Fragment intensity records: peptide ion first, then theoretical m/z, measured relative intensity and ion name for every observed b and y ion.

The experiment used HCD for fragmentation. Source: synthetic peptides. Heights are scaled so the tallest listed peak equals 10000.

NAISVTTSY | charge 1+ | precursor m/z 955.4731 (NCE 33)
{182.0812, 500} = y1
{186.0873, 6699} = b2
{269.1132, 2100} = y2
{299.1714, 10000} = b3
{370.1609, 1100} = y3
{386.2034, 3799} = b4
{471.2086, 600} = y4
{485.2718, 500} = b5
{570.2770, 400} = y5
{586.3195, 700} = b6
{657.3090, 200} = y6

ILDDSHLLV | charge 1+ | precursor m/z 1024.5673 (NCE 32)
{227.1754, 300} = b2
{457.2293, 200} = b4
{481.3133, 900} = y4
{544.2613, 600} = b5
{568.3453, 600} = y5
{681.3203, 10000} = b6
{794.4043, 9102} = b7
{798.3992, 200} = y7
{907.4883, 3201} = b8

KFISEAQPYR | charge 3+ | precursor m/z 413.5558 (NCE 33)
{175.1190, 2900} = y1
{218.1212, 1200} = y3 2+
{276.1707, 300} = b2
{338.1823, 1300} = y2
{389.2547, 900} = b3
{435.2350, 10000} = y3
{476.2867, 500} = b4
{563.2936, 600} = y4
{605.3293, 2200} = b5
{634.3307, 300} = y5
{676.3665, 1000} = b6

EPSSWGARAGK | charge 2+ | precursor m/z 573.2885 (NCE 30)
{147.1128, 700} = y1
{204.1343, 600} = y2
{227.1026, 300} = b2
{275.1714, 600} = y3
{373.2088, 900} = y7 2+
{416.7249, 1000} = y8 2+
{431.2725, 500} = y4
{460.2408, 1600} = y9 2+
{502.3096, 1000} = y5
{508.7672, 2600} = y10 2+
{559.3311, 10000} = y6
{745.4104, 3401} = y7
{832.4424, 1300} = y8
{919.4744, 1899} = y9
{999.4643, 400} = b10

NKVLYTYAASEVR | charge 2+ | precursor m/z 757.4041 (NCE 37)
{175.1190, 1801} = y1
{243.1452, 4700} = b2
{274.1874, 2700} = y2
{342.2136, 5098} = b3
{403.2299, 200} = y3
{455.2976, 1200} = b4
{490.2620, 600} = y4
{561.2991, 900} = y5
{618.3610, 300} = b5
{632.3362, 1500} = y6
{719.4086, 100} = b6
{795.3995, 2400} = y7
{896.4472, 4800} = y8
{1059.5105, 7202} = y9
{1172.5946, 10000} = y10
{1271.6631, 4600} = y11

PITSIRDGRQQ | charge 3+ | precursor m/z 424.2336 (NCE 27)
{211.1441, 900} = b2
{436.7385, 100} = y7 2+
{480.2545, 700} = y8 2+
{488.2576, 300} = y4
{530.7783, 10000} = y9 2+
{587.3204, 4800} = y10 2+

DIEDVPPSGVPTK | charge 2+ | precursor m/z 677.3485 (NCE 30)
{147.1128, 300} = y1
{229.1183, 2200} = b2
{345.2133, 1300} = y3
{358.1609, 700} = b3
{391.7240, 1000} = y8 2+
{473.1878, 3201} = b4
{572.2562, 400} = b5
{685.3879, 700} = y7
{782.4407, 10000} = y8
{881.5091, 700} = y9
{996.5360, 600} = y10
{1125.5786, 600} = y11

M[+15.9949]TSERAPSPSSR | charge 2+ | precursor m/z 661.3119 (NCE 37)
{175.1190, 6201} = y1
{249.0903, 1200} = b2
{262.1510, 500} = y2
{429.2330, 4600} = y8 2+
{446.2358, 1899} = y4
{493.7543, 400} = y9 2+
{533.2678, 600} = y5
{537.2703, 2600} = y10 2+
{587.7942, 2500} = y11 2+
{630.3206, 10000} = y6
{701.3577, 6299} = y7
{876.3880, 1600} = b8

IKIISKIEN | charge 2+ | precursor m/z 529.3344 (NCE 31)
{133.0608, 800} = y1
{242.1863, 6802} = b2
{262.1034, 300} = y2
{355.2704, 3701} = b3
{375.1874, 400} = y3
{463.3077, 500} = b8 2+
{468.3544, 500} = b4
{472.7924, 6802} = y8 2+
{503.2824, 1100} = y4
{555.3865, 2500} = b5
{590.3144, 3799} = y5
{683.4814, 200} = b6
{703.3985, 5801} = y6
{796.5655, 300} = b7
{816.4825, 10000} = y7
{925.6081, 400} = b8
{944.5775, 500} = y8

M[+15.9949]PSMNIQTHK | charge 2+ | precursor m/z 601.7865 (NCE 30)
{147.1128, 5000} = y1
{245.0954, 5601} = b2
{284.1717, 1400} = y2
{332.1275, 1500} = b3
{385.2194, 3501} = y3
{479.7424, 3000} = y8 2+
{513.2780, 3601} = y4
{528.2687, 8599} = y9 2+
{626.3621, 3701} = y5
{740.4050, 5801} = y6
{871.4454, 4800} = y7
{958.4775, 10000} = y8
{1055.5303, 5801} = y9

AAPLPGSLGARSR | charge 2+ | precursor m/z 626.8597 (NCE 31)
{175.1190, 1177} = y1
{240.1343, 3530} = b3
{450.7541, 6470} = y9 2+
{555.8226, 10000} = y11 2+
{591.3411, 1177} = y12 2+
{900.5010, 4707} = y9